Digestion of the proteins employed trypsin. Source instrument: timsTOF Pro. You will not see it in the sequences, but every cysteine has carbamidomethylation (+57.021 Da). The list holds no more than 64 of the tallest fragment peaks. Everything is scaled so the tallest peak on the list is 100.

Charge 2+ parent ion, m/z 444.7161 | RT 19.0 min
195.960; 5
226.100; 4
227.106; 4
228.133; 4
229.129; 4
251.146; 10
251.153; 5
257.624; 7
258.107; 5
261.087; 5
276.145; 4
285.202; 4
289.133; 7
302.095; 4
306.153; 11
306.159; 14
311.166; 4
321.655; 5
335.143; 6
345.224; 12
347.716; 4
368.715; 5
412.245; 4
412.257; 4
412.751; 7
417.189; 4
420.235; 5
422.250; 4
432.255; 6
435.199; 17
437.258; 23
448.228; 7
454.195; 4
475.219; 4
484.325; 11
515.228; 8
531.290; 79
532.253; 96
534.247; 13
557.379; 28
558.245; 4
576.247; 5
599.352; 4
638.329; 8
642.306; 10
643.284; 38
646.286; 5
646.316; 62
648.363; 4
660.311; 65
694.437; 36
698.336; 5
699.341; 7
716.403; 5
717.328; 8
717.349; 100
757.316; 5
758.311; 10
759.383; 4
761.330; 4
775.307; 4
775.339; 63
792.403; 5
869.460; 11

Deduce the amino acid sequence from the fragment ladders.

The precursor at m/z 444.7161 with charge 2+ has a neutral mass of 887.418 Da.

y ladder (C-terminus first), start = water + proton (19.018):
y2 306.159: +287.141 = possibly M + R, or T + W (order not shown)
y3 435.199: +129.040 = E
y4 532.253: +97.054 = P
y5 660.311: +128.058 = Q
y6 775.339: +115.028 = D
Between the last y ion and the whole peptide (MH+): 113.09 = L/I

Together the steps give LDQPE(287.141 Da), with each open stretch written as its mass. Any L could be I.

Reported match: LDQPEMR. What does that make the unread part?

- MR: calculated 287.142, observed 287.141
Total: 887.417 Da calculated, 887.418 Da from the precursor.

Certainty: high, 99%
Marked peaks: 257.624 y4-H2O 2+, 289.133 y2-NH3, 306.159 y2, 321.655 y5-H2O 2+, 417.189 y3-H2O, 435.199 y3, 515.228 y4-NH3, 532.253 y4, 642.306 y5-H2O, 643.284 y5-NH3, 660.311 y5, 758.311 y6-NH3, 775.339 y6
Probable second peptide in the scan: GIADGEVAR [z=2] - 345.224 y3, 531.290 y5, 646.316 y6, 717.349 y7